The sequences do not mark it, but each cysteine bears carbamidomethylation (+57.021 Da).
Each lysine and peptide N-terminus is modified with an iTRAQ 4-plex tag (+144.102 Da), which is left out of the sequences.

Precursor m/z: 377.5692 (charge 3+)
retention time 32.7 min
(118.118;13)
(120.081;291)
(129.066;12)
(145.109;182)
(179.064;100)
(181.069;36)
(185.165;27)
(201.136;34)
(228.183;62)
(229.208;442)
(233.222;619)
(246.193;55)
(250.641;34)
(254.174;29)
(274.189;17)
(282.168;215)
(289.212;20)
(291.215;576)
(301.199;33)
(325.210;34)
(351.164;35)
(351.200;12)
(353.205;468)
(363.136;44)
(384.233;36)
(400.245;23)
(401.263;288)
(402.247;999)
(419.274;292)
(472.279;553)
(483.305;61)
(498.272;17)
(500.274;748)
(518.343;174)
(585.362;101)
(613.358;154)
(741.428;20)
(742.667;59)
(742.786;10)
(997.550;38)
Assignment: HAFLVQK (very strong, 99%)
Elemental formula: C48[13C]6H87N13[15N]2O11
Calculated mass: 1129.6851 Da
Error: +0.5 ppm
Intensity explained: 74%
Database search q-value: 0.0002
Order taken from the database: none
Ions assigned:
| m/z | ion |
|---|---|
| 120.081 | imm. F |
| 145.109 | tag ion |
| 250.641 | b3(2+) |
| 254.174 | a1 |
| 274.189 | y1-NH3 |
| 282.168 | b1 |
| 291.215 | y1 |
| 325.210 | a2 |
| 353.205 | b2 |
| 401.263 | y2-H2O |
| 402.247 | y2-NH3 |
| 419.274 | y2 |
| 472.279 | a3 |
| 500.274 | b3 |
| 518.343 | y3 |
| 585.362 | a4 |
| 613.358 | b4 |

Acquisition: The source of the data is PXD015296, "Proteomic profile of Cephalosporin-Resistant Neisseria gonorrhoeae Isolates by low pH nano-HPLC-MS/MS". This sample is of Neisseria gonorrhoeae origin. Experimental condition: material: cells; medium: GC agar; time: 20 h growth; extract: whole-cell lysate, tryptic peptides; itraq channels: reference strain ATCC 49226 (114) and three cephalosporin-resistant clinical isolates (115, 116, 117). Proteins were cut into peptides with trypsin. Instrument of acquisition: Q Exactive.